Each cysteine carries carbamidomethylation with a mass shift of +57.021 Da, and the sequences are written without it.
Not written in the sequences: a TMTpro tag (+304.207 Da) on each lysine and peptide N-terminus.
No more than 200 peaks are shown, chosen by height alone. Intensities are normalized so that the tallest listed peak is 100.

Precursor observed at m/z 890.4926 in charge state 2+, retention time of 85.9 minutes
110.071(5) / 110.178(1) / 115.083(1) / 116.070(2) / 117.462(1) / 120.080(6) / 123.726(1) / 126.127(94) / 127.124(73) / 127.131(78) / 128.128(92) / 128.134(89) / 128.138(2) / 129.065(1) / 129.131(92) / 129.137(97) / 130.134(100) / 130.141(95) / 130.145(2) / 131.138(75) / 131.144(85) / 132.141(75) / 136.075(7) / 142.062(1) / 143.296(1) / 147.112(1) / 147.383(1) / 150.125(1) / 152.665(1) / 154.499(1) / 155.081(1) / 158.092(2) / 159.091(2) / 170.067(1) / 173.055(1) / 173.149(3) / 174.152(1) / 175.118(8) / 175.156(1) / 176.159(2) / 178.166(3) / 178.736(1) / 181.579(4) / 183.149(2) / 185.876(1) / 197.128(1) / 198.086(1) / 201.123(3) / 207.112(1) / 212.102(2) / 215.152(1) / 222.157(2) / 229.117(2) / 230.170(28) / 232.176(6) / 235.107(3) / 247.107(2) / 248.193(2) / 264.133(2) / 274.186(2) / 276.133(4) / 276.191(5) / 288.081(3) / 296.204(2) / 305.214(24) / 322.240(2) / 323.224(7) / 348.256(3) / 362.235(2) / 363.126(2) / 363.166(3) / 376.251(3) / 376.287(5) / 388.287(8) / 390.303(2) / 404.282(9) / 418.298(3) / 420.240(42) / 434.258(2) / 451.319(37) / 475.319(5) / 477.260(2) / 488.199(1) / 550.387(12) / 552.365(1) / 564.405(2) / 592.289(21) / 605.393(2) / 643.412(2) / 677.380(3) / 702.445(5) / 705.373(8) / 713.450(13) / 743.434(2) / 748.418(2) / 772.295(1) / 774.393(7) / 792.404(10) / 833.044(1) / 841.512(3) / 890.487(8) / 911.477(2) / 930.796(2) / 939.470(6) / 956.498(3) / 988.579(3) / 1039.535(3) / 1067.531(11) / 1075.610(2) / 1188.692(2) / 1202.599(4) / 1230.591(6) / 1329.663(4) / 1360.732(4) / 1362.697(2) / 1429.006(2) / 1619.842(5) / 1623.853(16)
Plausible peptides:
1) N(+0.98)GDLSFQYVK (99%)
Modifications: deamidation on N1 | Monoisotopic mass: 1778.9700 Da | Precursor error: +0.4 ppm | Explained intensity: 86% | Cleavages seen: 9 of 9 | Precursor neutral mass: 1778.971 Da | Residues the ladder does not order: none
Ions assigned: 451.319 is y1 +K, 550.387 is y2 +V, 713.450 is y3 +Y, 841.512 is y4 +Q, 988.579 is y5 +F, 1075.610 is y6 +S, 1188.692 is y7 +L, 1360.732 is y9 +GD, 420.240 is b1 +N(+0.98), 477.260 is b2 +G, 592.289 is b3 +D, 705.373 is b4 +L, 792.404 is b5 +S, 939.470 is b6 +F, 1067.531 is b7 +Q, 1230.591 is b8 +Y, 1329.663 is b9 +V, 774.393 is b5-H2O, 677.380 is a4, 911.477 is a6, 1039.535 is a7, 1202.599 is a8, 890.487 is precursor 2+, 173.055 is int. GD, 201.123 is int. LS, 207.112 is int. SF-CO, 229.117 is int. DL, 235.107 is int. SF, 276.133 is int. FQ, 363.166 is int. SFQ, 120.080 is immonium F, 136.075 is immonium Y, 305.214 is cleaved tag, 126.127 is reporter ion, 127.124 is reporter ion, 127.131 is reporter ion, 128.128 is reporter ion, 128.134 is reporter ion, 128.138 is reporter ion, 129.131 is reporter ion, 129.137 is reporter ion, 130.134 is reporter ion, 130.141 is reporter ion, 130.145 is reporter ion, 131.138 is reporter ion, 131.144 is reporter ion, 132.141 is reporter ion

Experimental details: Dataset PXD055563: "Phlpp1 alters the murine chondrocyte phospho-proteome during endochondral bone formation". Sample: Mus musculus. Recorded for this sample: material: chondrocytes; extract: total protein (unenriched); fraction: 03. For digestion, trypsin was used. Acquisition was done on Orbitrap Fusion Lumos.